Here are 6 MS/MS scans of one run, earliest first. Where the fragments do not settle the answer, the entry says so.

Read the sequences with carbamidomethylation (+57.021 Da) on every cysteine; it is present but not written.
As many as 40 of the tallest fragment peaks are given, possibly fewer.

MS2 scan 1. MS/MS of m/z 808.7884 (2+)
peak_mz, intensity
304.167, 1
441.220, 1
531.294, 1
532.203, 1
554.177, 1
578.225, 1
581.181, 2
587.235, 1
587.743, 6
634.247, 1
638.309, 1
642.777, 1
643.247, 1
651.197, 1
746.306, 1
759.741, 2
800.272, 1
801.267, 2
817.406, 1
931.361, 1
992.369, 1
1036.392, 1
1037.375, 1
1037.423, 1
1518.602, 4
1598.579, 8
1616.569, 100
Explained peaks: y2 +ER 304.167 | y3 +H 441.220 | y8 1036.392 | y9++ +H 587.235 | b4 581.181 | y7-H2O 931.361 | y9-H2O++ 578.225 | y10-NH3++ 643.247 | p-NH3++ 800.272 | p 1616.569
Top hit: AY[Phospho]EHSAY[Phospho]GHHER
Confidence: fair
Other candidates: AY[Phospho]EHS[Phospho]AYGHHER [speculative]
Same sequence; the site is what is uncertain.
Organism: Homo sapiens
Precursor neutral mass: 1615.562 Da

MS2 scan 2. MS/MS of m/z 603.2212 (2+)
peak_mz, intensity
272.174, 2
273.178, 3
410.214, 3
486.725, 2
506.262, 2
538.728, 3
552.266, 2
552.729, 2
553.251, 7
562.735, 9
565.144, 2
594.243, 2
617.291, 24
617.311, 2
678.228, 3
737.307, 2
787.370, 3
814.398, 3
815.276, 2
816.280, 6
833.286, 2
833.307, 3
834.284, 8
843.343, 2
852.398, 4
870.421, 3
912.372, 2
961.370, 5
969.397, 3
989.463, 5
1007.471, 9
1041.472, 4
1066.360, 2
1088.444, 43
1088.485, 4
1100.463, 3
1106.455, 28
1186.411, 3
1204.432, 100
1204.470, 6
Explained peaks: y5 617.291 | y7 +TY[Phospho] 961.370
Top hit: EDTY[Phospho]PEESR
Confidence: tentative
Other candidates: EDT[Phospho]YPEESR [speculative]
Same sequence; the site is what is uncertain.
Organism: Homo sapiens
Precursor neutral mass: 1204.428 Da

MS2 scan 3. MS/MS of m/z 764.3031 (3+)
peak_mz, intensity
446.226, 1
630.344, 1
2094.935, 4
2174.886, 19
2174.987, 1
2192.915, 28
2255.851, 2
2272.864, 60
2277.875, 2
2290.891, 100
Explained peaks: y4 446.226 | y6 +LA 630.344 | p 2290.891
Top hit: QRGS[Phospho]ETGSETHES[Phospho]DLAPSDK
Confidence: speculative
Other candidates: QRGSETGS[Phospho]ETHES[Phospho]DLAPSDK [speculative]; QRGS[Phospho]ETGS[Phospho]ETHESDLAPSDK [speculative]; QRGS[Phospho]ETGSET[Phospho]HESDLAPSDK [speculative]
Same sequence; the site is what is uncertain.
Precursor neutral mass: 2289.887 Da

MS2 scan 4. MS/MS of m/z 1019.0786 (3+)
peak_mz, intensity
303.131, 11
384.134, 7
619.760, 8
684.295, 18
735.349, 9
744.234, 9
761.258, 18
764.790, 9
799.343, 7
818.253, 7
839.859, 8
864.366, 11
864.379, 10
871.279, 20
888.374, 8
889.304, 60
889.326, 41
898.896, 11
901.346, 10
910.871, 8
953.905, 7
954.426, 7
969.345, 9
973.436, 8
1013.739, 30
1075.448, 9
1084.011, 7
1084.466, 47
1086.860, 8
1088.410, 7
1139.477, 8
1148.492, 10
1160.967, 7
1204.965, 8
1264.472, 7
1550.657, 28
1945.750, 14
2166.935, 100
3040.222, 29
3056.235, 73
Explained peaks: y8 735.349 | y9 +E 864.379 | y15 1550.657 | y16++ +Q 839.859 | y18++ +NN 953.905 | y20 +PY 2166.935 | b3 +QSS 303.131 | b6 +Y[Phospho]SQ 761.258 | b7 +Q 889.304 | y17-NH3++ 888.374 | y20-NH3++ 1075.448 | y21-NH3++ 1139.477 | b6-NH3 744.234 | b8-NH3 969.345
Top hit: QSSY[Phospho]SQQPYNNQGQQQNMESSGSQGGR
Confidence: good
Other candidates: none
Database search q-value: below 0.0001
Organism: Homo sapiens
Precursor neutral mass: 3054.214 Da

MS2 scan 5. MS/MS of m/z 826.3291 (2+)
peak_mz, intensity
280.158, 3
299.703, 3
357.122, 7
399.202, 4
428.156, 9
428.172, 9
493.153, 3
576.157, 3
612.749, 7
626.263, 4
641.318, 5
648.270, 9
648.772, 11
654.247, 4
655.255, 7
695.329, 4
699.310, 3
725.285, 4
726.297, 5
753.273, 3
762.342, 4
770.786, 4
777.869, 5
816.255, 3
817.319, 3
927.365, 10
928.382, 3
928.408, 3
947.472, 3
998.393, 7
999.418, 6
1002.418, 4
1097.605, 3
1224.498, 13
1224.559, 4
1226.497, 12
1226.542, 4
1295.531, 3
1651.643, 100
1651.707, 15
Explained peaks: y3 +HDK 399.202 | y7 927.365 | y8 +A 998.393 | y10 +PE 1224.498 | y10++ 612.749 | y11 +A 1295.531 | y11++ 648.270 | b2 +IY[Phospho] 357.122 | b3 +A 428.156 | b5 +PE 654.247 | b6 +A 725.285 | b12++ 753.273 | a5 626.263 | p-H2O++ 817.319 | p 1651.643 | y11++ 13C 648.772
Top hit: IY[Phospho]APEAPY[Phospho]TSHDK
Confidence: good
Other candidates: none
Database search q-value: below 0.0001
Organism: Homo sapiens
Precursor neutral mass: 1650.644 Da

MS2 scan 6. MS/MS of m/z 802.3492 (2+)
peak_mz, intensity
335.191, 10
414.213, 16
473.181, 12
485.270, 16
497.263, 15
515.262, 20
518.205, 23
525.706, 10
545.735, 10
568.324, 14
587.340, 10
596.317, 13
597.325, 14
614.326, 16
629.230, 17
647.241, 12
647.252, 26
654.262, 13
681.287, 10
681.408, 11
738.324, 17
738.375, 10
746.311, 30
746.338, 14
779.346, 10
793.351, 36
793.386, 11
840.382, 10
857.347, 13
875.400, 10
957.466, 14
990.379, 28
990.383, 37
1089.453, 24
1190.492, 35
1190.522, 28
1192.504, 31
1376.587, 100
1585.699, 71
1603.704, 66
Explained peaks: y3 +Y[Phospho]QK 518.205 | y4 +E 647.241 | y5 +V 746.311 | y7 +DE 990.383 | y8 +V 1089.453 | y9 +T 1190.492 | y10 +W 1376.587 | y11++ +V 738.324 | b4 414.213 | b5 +T 515.262 | b6 +V 614.326 | b9 +DEV 957.466 | y4-H2O 629.230 | y6-H2O 857.347 | b6-H2O 596.317 | b8-H2O 840.382 | p-H2O++ 793.351 | p 1603.704
Top hit: GAVWTVDEVEY[Phospho]QK
Confidence: good
Other candidates: none
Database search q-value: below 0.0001
Organism: Homo sapiens
Precursor neutral mass: 1602.684 Da

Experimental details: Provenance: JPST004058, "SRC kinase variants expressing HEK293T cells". The sample was obtained from Homo sapiens. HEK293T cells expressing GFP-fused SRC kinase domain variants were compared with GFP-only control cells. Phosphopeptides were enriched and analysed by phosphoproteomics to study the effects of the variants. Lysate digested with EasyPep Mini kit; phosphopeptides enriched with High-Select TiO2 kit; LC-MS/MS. Sample details: strain: HEK293T; material: cell lysate; extract: TiO2 phosphopeptide enrichment. Digestion was done with trypsin.